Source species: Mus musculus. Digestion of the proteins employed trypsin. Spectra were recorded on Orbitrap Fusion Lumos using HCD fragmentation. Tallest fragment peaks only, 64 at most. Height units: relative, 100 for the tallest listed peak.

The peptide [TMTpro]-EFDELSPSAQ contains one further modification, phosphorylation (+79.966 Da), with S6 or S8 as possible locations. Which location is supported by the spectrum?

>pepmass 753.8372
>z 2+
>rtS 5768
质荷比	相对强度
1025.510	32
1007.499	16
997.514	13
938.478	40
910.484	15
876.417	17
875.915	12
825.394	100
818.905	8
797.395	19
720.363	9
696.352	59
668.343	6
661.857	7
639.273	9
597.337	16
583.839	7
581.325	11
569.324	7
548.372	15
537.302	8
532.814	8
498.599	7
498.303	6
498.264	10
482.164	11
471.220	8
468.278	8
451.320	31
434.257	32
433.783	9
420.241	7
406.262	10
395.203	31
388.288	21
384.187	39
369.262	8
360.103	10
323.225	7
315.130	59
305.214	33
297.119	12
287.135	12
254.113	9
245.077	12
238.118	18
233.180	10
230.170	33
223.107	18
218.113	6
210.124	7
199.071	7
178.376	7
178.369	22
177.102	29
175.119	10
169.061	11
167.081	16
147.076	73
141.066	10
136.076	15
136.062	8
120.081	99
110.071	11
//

Modification at S8 explains y4 at 482.164 and b6 at 1025.510; modification at S6 does not. Site assignment: S8 ([TMTpro]-EFDELSPS[Phospho]AQ).

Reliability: 99%
Labelled peaks:
imm. F 120.081
y1 147.076
y2 218.113
int DE 245.077
y3-H3PO4 287.135
intact tag 305.214
y4-H3PO4 384.187
a1 406.262
b1 434.257
y5-H3PO4 471.220
y4 482.164
b2 581.325
b3 696.352
a4 797.395
b4 825.394
a5 910.484
b5 938.478
a6 997.514
b6-H2O 1007.499
b6 1025.510